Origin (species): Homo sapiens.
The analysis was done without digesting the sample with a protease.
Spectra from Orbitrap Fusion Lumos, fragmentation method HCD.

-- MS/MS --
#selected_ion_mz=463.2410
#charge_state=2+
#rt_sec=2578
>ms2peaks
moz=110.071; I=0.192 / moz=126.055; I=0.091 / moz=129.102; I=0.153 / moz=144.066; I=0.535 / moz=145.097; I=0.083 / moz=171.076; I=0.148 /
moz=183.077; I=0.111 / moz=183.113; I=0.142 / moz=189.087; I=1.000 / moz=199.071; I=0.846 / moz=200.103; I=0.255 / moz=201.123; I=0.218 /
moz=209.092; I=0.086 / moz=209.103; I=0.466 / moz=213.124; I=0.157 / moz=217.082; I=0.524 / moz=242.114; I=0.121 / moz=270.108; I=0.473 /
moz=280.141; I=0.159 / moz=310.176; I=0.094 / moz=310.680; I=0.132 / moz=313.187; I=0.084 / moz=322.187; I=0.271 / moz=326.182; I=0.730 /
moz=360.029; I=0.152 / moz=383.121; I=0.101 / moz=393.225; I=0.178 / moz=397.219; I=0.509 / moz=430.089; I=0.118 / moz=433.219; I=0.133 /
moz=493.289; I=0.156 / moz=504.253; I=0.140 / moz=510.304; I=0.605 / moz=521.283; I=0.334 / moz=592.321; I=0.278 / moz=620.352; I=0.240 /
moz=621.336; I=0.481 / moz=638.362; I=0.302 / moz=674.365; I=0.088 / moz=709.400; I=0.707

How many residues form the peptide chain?
9 residues in total.

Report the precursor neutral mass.
924.467 Da, calculated as (m/z − 1.00728) × 2.

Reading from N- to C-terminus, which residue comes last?
V, valine.

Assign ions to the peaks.
326.18: y3
397.22: y4
510.30: y5
638.36: y6
709.40: y7
217.08: b2
621.34: y6-NH3
199.07: b2-H2O
270.11: b3-H2O
189.09: a2
200.10: int(AQ)
209.10: int(AH)
280.14: int(AHA)
313.19: int(AQL)
322.19: int(LAH)
393.23: int(LAHA)
110.07: H immonium

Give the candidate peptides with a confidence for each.
DTAQLAHAV
Match confidence: firm, 99%